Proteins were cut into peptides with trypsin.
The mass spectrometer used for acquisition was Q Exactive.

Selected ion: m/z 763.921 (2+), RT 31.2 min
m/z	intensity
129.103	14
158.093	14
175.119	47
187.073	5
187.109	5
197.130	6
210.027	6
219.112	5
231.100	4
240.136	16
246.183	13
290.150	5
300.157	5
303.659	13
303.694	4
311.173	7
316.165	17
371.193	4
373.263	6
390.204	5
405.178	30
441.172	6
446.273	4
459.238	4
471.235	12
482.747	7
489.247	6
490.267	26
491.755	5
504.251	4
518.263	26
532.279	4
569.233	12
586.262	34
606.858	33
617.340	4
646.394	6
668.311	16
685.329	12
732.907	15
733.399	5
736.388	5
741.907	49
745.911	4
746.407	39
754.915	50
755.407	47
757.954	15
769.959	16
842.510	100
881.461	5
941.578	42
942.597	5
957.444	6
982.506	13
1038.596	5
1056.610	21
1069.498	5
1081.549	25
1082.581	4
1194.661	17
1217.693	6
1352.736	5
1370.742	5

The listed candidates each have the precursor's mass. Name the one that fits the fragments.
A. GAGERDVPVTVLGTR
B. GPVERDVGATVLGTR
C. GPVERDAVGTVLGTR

The answer is A, GAGERDVPVTVLGTR.

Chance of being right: 99%
Assignments:
158.093  a(3)
175.119  y(1)
187.073  int. GE
197.130  int. VP
316.165  y(3)-NH3
446.273  y(4)
471.235  b(5)
482.747  b(10)-H2O(2+)
491.755  b(10)(2+)
532.279  b(11)-H2O(2+)
569.233  b(6)-NH3
586.262  b(6)
606.858  y(11)(2+)
617.340  b(13)-H2O(2+)
646.394  y(6)
668.311  b(7)-NH3
685.329  b(7)
754.915  prec-H2O(2+)
755.407  prec-NH3(2+)
842.510  y(8)
881.461  b(9)
941.578  y(9)
982.506  b(10)
1038.596  y(10)-H2O
1056.610  y(10)
1081.549  b(11)
1194.661  b(12)
1352.736  b(14)